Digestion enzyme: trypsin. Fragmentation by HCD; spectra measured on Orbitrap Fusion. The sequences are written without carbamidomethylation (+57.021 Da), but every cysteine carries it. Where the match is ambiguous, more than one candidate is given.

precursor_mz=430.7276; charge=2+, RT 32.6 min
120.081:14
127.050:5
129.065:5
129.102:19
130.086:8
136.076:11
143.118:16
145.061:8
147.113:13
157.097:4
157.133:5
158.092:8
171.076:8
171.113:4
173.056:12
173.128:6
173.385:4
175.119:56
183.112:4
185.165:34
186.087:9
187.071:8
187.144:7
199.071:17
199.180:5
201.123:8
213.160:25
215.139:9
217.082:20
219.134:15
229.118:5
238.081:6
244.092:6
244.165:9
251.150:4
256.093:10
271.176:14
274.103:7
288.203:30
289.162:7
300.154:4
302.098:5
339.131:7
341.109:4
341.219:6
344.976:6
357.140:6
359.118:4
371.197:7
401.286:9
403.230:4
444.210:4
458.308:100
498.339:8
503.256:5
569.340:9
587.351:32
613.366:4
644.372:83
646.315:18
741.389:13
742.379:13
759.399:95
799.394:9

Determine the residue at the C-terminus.
R, arginine.

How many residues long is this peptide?
A total of 8 residues.

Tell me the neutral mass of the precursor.
Neutral mass: 859.441 Da; formula: (m/z − 1.00728) × 2.

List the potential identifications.
TDGEGILR
Reliability: 99%
Close rivals: nothing close

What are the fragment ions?
175.119 y1 | 288.203 y2 | 401.286 y3 | 458.308 y4 | 587.351 y5 | 644.372 y6 | 759.399 y7 | 217.082 b2 | 274.103 b3 | 158.092 y1-NH3 | 271.176 y2-NH3 | 569.340 y5-H2O | 741.389 y7-H2O | 742.379 y7-NH3 | 371.197 y7-H2O^2 | 199.071 b2-H2O | 256.093 b3-H2O | 143.118 internal GI-CO | 145.061 internal DG-CO | 171.113 internal GI | 173.056 internal DG | 187.071 internal GE | 244.092 internal GEG | 300.154 internal EGI | 302.098 internal DGE | 359.118 internal DGEG

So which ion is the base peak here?
The ion y4 gives the peak at m/z 458.308; it corresponds to the last 4 residues (GILR), charge 1+.

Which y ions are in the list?
y1, y2, y3, y4, y5, y6 and y7.

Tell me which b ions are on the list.
b2 and b3.

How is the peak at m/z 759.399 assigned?
The peak at m/z 759.399 is the ion y7, which here means the last 7 residues (DGEGILR), charge 1+.